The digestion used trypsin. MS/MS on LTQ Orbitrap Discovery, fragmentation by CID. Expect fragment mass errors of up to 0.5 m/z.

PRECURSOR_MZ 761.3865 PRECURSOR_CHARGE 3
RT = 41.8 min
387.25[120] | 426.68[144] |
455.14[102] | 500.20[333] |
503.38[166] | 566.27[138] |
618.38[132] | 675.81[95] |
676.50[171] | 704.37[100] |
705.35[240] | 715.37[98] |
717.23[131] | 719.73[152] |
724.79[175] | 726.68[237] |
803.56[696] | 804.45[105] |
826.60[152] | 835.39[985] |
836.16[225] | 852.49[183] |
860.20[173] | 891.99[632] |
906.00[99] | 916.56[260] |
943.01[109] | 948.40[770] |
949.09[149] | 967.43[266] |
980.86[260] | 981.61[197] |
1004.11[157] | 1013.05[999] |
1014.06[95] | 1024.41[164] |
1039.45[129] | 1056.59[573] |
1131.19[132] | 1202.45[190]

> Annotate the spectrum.
1013.05 y18^2+, 835.39 y15^2+, 948.40 y17^2+, 891.99 y16^2+, 1056.59 y19^2+, 500.20 b4, 967.43 y8, 705.35 y6, 1202.45 b11, 852.49 y7, 503.38 y4, 1004.11 b18^2+ or y18-H2O^2+, 826.60 y15-H2O^2+, 426.68 y7^2+, 566.27 b10^2+, 618.38 y5, 387.25 b3, 675.81 y12^2+ or y18^3+

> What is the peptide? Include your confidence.
* (cam)-ISELLGM(ox)DKAALDFSDAREK (confidence 85%)

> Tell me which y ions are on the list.
y4, y5, y6, y7, y8, y15, y16, y17, y18 and y19.

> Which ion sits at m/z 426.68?
Identity of m/z 426.68: y7^2+ - the last 7 residues (FSDAREK), charge 2+.

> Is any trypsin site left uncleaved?
Yes: after K9 and R18 (2 in all).

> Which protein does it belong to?
Ryanodine receptor 2 (Ryr2, E9Q401), residues 4665 to 4684.